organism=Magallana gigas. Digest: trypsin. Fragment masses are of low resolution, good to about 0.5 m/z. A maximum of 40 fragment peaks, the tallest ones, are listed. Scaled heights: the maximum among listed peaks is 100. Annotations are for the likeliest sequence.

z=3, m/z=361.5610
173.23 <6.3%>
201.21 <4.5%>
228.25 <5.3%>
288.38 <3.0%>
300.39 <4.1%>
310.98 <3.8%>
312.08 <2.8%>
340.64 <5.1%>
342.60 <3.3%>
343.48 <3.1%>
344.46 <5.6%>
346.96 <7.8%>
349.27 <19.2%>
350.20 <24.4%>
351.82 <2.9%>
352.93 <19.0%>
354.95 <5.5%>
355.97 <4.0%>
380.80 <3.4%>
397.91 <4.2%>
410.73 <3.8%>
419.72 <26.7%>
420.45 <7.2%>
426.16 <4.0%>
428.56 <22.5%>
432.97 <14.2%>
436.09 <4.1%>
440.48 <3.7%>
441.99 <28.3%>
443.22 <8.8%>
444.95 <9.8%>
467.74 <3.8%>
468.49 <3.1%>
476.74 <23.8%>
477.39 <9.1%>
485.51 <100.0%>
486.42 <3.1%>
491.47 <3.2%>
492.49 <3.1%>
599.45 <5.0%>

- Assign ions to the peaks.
  228.25 (b2) | 300.39 (y5^2+) | 428.56 (y7^2+) | 485.51 (y8^2+) | 599.45 (y5)

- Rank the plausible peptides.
  1. INQKPTLIR: 0.99

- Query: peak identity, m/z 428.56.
  Peak m/z 428.56 -> y7^2+: the last 7 residues (QKPTLIR), charge 2+.

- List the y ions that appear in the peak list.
  y5, y7 and y8.